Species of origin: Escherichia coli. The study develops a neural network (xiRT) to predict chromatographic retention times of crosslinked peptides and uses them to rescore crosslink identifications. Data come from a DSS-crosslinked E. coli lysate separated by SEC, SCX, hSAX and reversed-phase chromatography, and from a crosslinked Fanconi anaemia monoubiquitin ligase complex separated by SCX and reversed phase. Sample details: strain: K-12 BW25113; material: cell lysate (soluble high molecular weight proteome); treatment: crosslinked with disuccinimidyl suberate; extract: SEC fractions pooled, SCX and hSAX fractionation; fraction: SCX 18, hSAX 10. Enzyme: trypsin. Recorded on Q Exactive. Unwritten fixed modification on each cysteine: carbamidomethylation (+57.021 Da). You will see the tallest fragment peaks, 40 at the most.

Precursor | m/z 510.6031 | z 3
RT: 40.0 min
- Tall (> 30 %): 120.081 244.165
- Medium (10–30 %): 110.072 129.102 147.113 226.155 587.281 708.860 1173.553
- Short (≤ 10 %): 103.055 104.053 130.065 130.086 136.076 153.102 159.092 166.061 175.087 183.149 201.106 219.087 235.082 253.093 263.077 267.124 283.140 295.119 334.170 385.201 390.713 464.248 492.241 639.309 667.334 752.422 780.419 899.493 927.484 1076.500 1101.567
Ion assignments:
ion	m/z
immonium H	110.07
immonium F	120.08
y1-18	129.10
y1-17	130.09
y1	147.11
b7(2+)	390.71
b8(2+)	464.25
y13(2+)	708.86
a7	752.42
b7	780.42
a8	899.49
b8	927.48
Best candidate: LTESHIVFIDGNGK
Confidence: 0.90
Modifications: none
Mass error: -0.7 ppm
Share of listed intensity explained: 36%
Protein match: L-fuculose phosphate aldolase (fucA, Q8X6R8)
Position in protein: 50-63
Organism: Escherichia coli